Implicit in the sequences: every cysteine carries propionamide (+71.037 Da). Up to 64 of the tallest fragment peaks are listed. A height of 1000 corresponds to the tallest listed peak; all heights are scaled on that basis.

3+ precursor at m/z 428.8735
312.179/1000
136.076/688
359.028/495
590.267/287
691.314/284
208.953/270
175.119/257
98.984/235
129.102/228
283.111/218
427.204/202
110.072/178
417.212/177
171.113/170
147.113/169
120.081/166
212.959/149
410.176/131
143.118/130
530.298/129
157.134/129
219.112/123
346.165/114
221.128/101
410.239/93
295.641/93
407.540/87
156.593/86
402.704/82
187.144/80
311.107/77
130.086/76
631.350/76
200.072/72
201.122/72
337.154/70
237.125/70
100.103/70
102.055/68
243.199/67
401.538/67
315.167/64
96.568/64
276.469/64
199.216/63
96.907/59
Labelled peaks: Imm-H 110.072, Imm-Y 136.076, int VA-CO 143.118, y_2++ 156.593, int VA 171.113, y_1 175.119, a_2 283.111, y_4++ 295.641, b_2 311.107, y_2 312.179, y_5-H2O++ 337.154, y_5++ 346.165, y_6++ 402.704, precursor-CH4SO+++ 407.540, b_3 410.176, b_4-CH4SO 417.212, y_3 427.204, b_5-CH4SO 530.298, y_4 590.267, b_6-CH4SO 631.350, y_5 691.314
Rank 1: M[Oxidation]YVALTYDHR (confidence 99%)
Modifications: oxidation on M1; Calculated mass: 1283.5969 Da; Precursor error: +1.4 ppm; Bonds covered: 8 of 9; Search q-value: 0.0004; Taxon: Bos taurus; Neutral mass: 1283.599 Da; Peptide ends: one end was not made by the enzyme

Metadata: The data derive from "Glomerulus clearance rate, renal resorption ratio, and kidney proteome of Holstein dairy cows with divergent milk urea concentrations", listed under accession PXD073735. Origin (species): Bos taurus. Sample conditions: strain: German Holstein; material: kidney cortex and medulla; medium: total mixed ration, 15% crude protein. Peptides were generated by digestion with trypsin. Data were collected on Q Exactive HF.